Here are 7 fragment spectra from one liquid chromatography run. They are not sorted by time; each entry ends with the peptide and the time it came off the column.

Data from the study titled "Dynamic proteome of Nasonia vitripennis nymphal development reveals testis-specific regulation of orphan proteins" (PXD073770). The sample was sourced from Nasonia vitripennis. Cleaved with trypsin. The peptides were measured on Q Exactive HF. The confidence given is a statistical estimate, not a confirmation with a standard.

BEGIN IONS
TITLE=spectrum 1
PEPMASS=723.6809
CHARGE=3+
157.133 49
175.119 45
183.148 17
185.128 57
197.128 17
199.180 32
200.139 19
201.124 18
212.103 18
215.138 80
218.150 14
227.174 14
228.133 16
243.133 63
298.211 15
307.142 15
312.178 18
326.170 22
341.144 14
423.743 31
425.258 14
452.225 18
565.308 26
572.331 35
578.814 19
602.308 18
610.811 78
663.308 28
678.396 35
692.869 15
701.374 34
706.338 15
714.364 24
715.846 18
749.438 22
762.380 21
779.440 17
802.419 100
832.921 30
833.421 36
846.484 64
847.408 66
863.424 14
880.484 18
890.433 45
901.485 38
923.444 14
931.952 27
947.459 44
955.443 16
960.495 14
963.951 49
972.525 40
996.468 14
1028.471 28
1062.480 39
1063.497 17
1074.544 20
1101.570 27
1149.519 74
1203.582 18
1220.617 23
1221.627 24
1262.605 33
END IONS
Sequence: IEM(ox)DGYTNKEAVTEFLHR
Reliability: 99%
Alternative assignments: none
Marked peaks:
802.419,y6
215.138,a2
243.133,b2
963.951,y16++
890.433,y15++
175.119,y1
972.525,y8
901.485,y7
833.421,y14++ isotope
572.331,y4
701.374,y5
832.921,y14++
1028.471,y17++
931.952,y16-CH4SO++
1101.570,y9
714.364,y12-NH3++
326.170,b3-CH4SO
312.178,y2
955.443,y16-NH3++
996.468,y17-CH4SO++
425.258,y3
RT (min): 52.1

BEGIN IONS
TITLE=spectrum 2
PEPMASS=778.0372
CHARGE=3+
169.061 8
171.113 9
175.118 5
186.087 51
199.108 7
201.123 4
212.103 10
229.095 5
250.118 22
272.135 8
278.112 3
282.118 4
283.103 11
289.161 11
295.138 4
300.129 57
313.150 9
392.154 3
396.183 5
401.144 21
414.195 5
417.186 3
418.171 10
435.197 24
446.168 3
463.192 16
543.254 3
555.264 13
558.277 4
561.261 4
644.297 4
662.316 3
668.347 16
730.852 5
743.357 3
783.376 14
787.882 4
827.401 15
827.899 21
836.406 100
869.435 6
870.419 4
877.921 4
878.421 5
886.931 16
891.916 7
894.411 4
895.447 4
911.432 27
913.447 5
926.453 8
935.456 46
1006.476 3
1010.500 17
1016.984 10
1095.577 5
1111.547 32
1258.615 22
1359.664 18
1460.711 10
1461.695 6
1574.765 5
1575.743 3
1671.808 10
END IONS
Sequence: ANNYPTPNTTFTVQDLHEGGR
Reliability: 99%
Alternative assignments: none
Marked peaks:
836.406,y15++
300.129,b3
186.087,b2
935.456,y17++
1111.547,y10
911.432,y8
435.197,a4
1258.615,y11
250.118,int NY-CO
827.899,y15-NH3++
1359.664,y12
1010.500,y9
668.347,y6
463.192,b4
886.931,y16++
827.401,y15-H2O++
783.376,y7
555.264,y5
289.161,y3
283.103,b3-NH3
1671.808,y15
1016.984,y18++
212.103,int PN
1460.711,y13
313.150,int TPN
171.113,int PT-CO
926.453,y17-H2O++
169.061,b2-NH3
272.135,a3
199.108,int PT
414.195,int TPNT
730.852,y13++
1574.765,y14
878.421,y16-NH3++
175.118,y1
229.095,int NN
787.882,y14++
295.138,int TPN-H2O
894.411,y8-NH3
282.118,b3-H2O
877.921,y16-H2O++
201.123,int TV
662.316,int PNTTFT
278.112,int NY
446.168,b4-NH3
392.154,int NNY
RT (min): 54.5

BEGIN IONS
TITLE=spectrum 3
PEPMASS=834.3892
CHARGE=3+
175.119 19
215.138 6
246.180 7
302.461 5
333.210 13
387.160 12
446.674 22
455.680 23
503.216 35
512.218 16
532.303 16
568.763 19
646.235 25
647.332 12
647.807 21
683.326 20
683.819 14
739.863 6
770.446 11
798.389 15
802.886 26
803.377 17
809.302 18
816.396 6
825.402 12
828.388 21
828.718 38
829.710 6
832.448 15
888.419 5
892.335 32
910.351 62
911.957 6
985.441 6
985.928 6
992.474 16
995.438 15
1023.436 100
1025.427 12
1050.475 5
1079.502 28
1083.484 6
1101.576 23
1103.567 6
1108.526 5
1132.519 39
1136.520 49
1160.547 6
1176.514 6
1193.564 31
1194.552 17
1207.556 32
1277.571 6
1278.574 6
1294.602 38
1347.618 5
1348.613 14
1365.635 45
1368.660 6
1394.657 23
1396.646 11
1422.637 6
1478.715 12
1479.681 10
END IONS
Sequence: RDDSGDYTIIATNSC(cam)GKDQASVK
Reliability: 99%
Alternative assignments: none
Marked peaks:
1023.436,b9
910.351,b8
1136.520,b10
1365.635,y13
828.718,precursor-NH3+++
1294.602,y12
503.216,b9-H2O++
1207.556,b11
892.335,b8-H2O
1193.564,y11
1079.502,y10
646.235,b6
455.680,b8++
446.674,b8-H2O++
647.807,y12++
828.388,precursor-H2O+++
683.326,y13++
568.763,b10++
809.302,b7
992.474,y9
512.218,b9++
532.303,y5
995.438,a9
832.448,y8
1348.613,y13-NH3
333.210,y3
387.160,b3
647.332,y6
1478.715,y14
246.180,y2
985.441,b18++
1176.514,y11-NH3
1278.574,y12-NH3 isotope
1277.571,y12-NH3
215.138,int TI
1422.637,b13
739.863,y14++
1108.526,a10
1347.618,y13-H2O
RT (min): 35.6

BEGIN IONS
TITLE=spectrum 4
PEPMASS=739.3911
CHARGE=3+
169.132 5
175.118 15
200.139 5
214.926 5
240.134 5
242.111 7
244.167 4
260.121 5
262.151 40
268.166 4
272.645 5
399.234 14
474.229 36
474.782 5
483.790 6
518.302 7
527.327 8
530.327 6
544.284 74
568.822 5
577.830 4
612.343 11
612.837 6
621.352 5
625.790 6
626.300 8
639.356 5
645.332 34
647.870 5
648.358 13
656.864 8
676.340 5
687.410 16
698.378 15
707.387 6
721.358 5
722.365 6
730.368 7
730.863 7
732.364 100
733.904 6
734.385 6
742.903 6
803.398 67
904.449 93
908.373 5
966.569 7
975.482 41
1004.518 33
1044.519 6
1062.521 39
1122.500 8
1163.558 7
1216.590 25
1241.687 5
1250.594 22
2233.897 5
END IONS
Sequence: KQAAKPVATASTSATASTPGQSR
Reliability: 99%
Alternative assignments: none
Marked peaks:
732.364,y7
904.449,y9
544.284,y5
803.398,y8
975.482,y10
262.151,y2
1062.521,y11
645.332,y6
1250.594,y13
175.118,y1
698.378,b15-H2O++
399.234,b4
648.358,b14-NH3++
612.343,b13-H2O++
656.864,b14++
527.327,b5
518.302,b11-H2O++
1163.558,y12
966.569,b10
733.904,b16-H2O++
742.903,b16++
707.387,b15++
483.790,b10++
612.837,b13-NH3++
734.385,b16-NH3++
1241.687,b13
621.352,b13++
200.139,int AK
474.782,b10-H2O++
272.645,y5++
240.134,b2-NH3
568.822,b12-H2O++
577.830,b12++
268.166,int PVA
RT (min): 15.1

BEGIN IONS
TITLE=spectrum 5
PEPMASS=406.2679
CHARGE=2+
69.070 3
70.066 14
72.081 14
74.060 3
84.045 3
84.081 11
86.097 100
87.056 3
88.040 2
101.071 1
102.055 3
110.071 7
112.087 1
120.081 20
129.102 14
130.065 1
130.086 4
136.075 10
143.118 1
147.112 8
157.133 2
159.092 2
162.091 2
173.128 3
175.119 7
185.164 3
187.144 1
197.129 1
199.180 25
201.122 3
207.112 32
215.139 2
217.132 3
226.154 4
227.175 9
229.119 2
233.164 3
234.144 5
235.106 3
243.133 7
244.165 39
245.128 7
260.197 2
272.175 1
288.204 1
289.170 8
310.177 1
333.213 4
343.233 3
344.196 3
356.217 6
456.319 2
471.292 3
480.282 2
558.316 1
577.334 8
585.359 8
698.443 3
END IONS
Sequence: ILELVPK
Reliability: 99%
Alternative assignments: none
Marked peaks:
86.097,Imm-L/I
244.165,y2
199.180,a2
129.102,y1-H2O
70.066,Imm-P
72.081,Imm-V
84.081,Imm-K-NH3
227.175,b2
147.112,y1
585.359,y5
243.133,int LE
356.217,b3
226.154,y2-H2O
130.086,y1-NH3
84.045,Imm-E-H2O
102.055,Imm-E
343.233,y3
698.443,y6
215.139,int LE-CO
456.319,y4
197.129,int VP
RT (min): 53.4

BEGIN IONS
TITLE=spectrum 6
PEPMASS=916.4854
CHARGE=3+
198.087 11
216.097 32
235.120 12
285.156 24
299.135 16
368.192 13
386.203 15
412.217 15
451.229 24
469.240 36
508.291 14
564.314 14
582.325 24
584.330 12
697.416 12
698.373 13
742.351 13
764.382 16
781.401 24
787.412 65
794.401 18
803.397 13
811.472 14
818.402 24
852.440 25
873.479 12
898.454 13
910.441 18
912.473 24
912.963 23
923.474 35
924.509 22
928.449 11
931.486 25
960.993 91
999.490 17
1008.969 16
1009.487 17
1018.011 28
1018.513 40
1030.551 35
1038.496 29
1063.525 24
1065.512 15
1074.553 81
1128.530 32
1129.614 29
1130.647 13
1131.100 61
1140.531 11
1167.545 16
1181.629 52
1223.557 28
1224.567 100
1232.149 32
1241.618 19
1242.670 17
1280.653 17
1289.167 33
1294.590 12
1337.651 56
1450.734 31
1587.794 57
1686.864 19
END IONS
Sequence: AVNTTILNPHVHLLGEDAAC(cam)IAYVR
Reliability: 99%
Alternative assignments: none
Marked peaks:
1224.567,y11
960.993,y17++
1074.553,y19++
1131.100,y20++
1587.794,y14
1337.651,y12
1181.629,y21++
1018.513,y18++ isotope
469.240,b5-H2O
923.474,y8
1289.167,y23++
1232.149,y22++
216.097,int NT
1450.734,y13
1038.496,y9
1018.011,y18++
852.440,y7
285.156,b3
781.401,y6
912.473,y16++
582.325,b6-H2O
924.509,b9
1686.864,y15
794.401,y14++
764.382,y6-NH3
1167.545,y10
386.203,b4
508.291,y4
368.192,b4-H2O
584.330,int PHVHL
235.120,int PH
697.416,int PHVHLL
198.087,int NT-H2O
Probable second peptide in the scan: AYHEQLSVAEITNAC(cam)FEPANQMVK/3 at m/z 917.44, with b6 742.351, y7 787.412, b8 928.449, b9 999.490, y9 1063.525, b10 1128.530, y10 1223.557, b11 1241.618, y11 1294.590
RT (min): 72.2

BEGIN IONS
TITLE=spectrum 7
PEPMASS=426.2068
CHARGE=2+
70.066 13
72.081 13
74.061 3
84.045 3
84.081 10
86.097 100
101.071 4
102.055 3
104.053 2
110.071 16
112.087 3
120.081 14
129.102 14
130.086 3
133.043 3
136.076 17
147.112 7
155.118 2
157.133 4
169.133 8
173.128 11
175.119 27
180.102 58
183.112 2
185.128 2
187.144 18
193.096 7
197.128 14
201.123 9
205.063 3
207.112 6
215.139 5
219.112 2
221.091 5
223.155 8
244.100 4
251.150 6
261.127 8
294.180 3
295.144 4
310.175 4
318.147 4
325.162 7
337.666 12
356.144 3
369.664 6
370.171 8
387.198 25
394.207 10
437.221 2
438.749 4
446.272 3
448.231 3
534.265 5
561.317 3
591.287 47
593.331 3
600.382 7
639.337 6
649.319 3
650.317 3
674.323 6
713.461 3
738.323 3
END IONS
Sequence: LM(ox)GFPDR
Reliability: 99%
Alternative assignments: none
Marked peaks:
86.097,Imm-L/I
591.287,y5
175.119,y1
387.198,y3
120.081,Imm-F
197.128,b2-CH4SO
70.066,Imm-P
337.666,y6-CH4SO++
394.207,precursor-CH4SO++
370.171,y3-NH3
261.127,b2
369.664,y6++
674.323,y6-CH4SO
534.265,y4
318.147,b3
738.323,y6
205.063,int M(ox)G
112.087,Imm-R-NH3
104.053,Imm-M
RT (min): 35.8